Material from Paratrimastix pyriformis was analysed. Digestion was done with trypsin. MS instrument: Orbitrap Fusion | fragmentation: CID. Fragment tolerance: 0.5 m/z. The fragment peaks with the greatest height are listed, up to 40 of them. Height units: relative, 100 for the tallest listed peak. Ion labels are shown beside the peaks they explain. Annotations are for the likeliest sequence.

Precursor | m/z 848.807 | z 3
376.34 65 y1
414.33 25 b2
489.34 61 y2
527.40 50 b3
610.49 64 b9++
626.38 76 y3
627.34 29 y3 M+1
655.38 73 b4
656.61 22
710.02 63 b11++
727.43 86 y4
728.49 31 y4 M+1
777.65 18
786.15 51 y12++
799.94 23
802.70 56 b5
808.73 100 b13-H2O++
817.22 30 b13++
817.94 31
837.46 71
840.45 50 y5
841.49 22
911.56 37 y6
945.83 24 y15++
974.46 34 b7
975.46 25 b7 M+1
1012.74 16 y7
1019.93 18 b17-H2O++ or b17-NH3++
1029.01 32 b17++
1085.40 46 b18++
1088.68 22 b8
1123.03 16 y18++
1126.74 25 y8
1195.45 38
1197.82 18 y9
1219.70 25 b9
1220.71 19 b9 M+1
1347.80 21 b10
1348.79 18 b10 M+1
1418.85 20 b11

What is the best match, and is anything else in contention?
- (tmt)-ALIQFGDNMQANTALTHLK(tmt) - 99%

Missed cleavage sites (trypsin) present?
Count: 0.